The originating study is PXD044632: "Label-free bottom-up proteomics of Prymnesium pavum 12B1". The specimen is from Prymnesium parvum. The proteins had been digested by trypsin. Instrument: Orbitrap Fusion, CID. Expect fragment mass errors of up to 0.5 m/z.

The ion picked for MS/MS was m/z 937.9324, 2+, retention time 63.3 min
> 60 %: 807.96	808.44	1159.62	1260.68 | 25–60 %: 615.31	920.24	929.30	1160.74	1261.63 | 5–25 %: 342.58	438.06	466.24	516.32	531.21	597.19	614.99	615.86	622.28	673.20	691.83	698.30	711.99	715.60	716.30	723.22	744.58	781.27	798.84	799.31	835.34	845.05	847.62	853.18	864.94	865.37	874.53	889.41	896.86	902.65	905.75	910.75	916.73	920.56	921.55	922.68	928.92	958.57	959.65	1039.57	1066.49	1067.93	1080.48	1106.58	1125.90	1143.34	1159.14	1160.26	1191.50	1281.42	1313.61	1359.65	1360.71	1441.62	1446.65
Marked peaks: b5 516.32, b6-H2O 597.19, b6 615.31, b7-H2O 698.30, b7 716.30, y16++ 807.96, prec-H2O++ 928.92, y11 1159.62, y12 1260.68, y12 13C 1261.63, y13 1359.65, y13 13C 1360.71
Leading candidate: MEPSAVTPEEEEAGGITK (90%)
Formula: C78H127N19O32S | Precursor mass error: -6.0 ppm | Share of listed intensity explained: 44% | Bond coverage: 4 of 17 | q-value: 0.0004 | From protein: Protein kinase domain-containing protein (AB1Y20_003162, A0AB34JDT4) | Organism: Prymnesium parvum | Residues the ladder does not order: M1-E2, P3-A5, P8-K18